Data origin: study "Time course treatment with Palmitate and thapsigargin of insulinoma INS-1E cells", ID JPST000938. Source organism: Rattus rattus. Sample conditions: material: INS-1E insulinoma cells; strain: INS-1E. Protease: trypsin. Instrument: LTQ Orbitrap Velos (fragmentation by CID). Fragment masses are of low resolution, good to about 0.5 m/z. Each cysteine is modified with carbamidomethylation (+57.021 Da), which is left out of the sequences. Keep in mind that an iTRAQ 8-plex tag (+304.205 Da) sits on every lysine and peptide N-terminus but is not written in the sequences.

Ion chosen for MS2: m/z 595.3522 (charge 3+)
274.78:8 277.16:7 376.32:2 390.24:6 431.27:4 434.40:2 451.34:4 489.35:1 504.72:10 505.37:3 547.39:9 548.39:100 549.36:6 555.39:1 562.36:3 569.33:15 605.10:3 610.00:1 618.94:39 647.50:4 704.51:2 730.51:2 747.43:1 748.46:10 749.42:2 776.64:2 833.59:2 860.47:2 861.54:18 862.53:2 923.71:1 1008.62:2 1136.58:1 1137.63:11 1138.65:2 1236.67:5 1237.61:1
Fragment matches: 451.34 (y1) | 548.39 (y2) | 274.78 (y2(2+)) | 647.50 (y3) | 562.36 (b2) | 748.46 (b4) | 861.54 (b5) | 431.27 (b5(2+)) | 1008.62 (b6) | 504.72 (b6(2+)) | 1137.63 (b7) | 569.33 (b7(2+)) | 1236.67 (b8) | 618.94 (b8(2+)) | 549.36 (y2+i) | 749.42 (b4+i) | 862.53 (b5+i) | 1138.65 (b7+i) | 1237.61 (b8+i)
Putative peptide: EQSVLFEVPK, probability 0.99
Calculated monoisotopic mass: 1783.0341 Da
Cleavages seen: 7 of 9
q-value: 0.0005
Protein match: Synaptotagmin-like protein 4 (Sytl4, Q8VHQ7)
Precursor neutral mass: 1783.035 Da
Residues whose order the peaks leave open: E1-Q2, S3-V4